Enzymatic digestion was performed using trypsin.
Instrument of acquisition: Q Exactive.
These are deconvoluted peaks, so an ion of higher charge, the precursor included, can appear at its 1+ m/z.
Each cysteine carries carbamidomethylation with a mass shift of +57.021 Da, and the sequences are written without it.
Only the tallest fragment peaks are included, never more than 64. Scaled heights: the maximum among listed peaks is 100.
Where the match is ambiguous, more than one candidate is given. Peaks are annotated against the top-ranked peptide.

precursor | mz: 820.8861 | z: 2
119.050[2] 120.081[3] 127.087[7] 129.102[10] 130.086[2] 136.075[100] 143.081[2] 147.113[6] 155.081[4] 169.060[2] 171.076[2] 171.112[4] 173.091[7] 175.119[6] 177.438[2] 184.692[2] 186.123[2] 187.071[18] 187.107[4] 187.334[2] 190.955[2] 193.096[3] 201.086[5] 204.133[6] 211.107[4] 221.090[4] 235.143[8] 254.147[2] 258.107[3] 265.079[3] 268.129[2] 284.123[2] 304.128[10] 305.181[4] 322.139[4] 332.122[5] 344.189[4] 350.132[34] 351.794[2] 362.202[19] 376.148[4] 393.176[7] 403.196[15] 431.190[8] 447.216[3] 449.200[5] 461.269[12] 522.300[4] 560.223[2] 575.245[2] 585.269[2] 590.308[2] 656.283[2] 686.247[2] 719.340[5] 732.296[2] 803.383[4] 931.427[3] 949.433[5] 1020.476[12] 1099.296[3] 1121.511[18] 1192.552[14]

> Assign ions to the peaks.
y1 +K 147.11
y2 +G 204.13
y3 +T 305.18
y4 +G 362.20
y5 +V 461.27
y6 +E 590.31
y9 +ETE 949.43
y10 +A 1020.48
y11 +T 1121.51
y12 +A 1192.55
b2 +EG 187.07
b3 +Y 350.13
b4 +V 449.20
y1-H2O 129.10
y1-NH3 130.09
y2-H2O 186.12
y2-NH3 187.11
y4-H2O 344.19
y8-NH3 803.38
y9-H2O 931.43
y14-NH3^2 719.34
b2-H2O 169.06
b3-H2O 332.12
b4-H2O 431.19
a3 322.14
internal-AT-H2O 155.08
internal-VA 171.11
internal-AT 173.09
internal-GY-CO 193.10
internal-AE 201.09
internal-GY 221.09
immonium Y 136.08

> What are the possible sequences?
1) EGYVATAETEEVGTGK (99%)